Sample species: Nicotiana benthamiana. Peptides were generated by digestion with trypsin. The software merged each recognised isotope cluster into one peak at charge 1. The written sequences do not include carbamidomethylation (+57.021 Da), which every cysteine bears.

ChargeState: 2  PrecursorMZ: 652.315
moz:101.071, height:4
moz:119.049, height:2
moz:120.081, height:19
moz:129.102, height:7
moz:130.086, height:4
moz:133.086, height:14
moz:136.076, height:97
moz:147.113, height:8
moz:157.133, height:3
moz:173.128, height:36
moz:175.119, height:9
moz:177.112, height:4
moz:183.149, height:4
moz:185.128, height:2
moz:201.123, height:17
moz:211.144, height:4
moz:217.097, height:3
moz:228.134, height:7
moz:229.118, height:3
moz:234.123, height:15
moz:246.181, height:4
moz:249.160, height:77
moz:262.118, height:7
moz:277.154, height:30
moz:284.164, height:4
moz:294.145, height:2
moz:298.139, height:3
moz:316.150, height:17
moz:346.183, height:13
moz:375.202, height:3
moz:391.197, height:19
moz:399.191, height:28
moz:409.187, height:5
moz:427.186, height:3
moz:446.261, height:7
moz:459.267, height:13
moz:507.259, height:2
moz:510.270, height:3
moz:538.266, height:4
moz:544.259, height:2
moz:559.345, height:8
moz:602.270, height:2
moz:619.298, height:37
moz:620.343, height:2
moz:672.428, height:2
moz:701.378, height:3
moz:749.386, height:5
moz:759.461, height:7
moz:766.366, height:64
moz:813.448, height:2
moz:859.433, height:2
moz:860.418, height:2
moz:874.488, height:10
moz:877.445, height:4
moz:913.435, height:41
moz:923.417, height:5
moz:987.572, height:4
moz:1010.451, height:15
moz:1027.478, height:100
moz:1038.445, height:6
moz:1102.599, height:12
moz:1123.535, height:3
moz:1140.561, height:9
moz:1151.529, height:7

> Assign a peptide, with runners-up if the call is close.
YLNFFCLGNR
Est. probability: 99%

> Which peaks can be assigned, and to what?
y(8) = 1027.478, imm. Y = 136.076, a(2) = 249.160, y(6) = 766.366, y(7) = 913.435, y(5) = 619.298, b(2) = 277.154, imm. F = 120.081, b(3) = 391.197, internal NF-CO = 234.123, y(8)-NH3 = 1010.451, y(3) = 346.183, y(4) = 459.267, y(9) = 1140.561, y(1) = 175.119, internal LN = 228.134, internal NF = 262.118, internal NFF = 409.187, b(4) = 538.266, y(9)-NH3 = 1123.535, a(4) = 510.270, internal LNF = 375.202, y(5)-NH3 = 602.270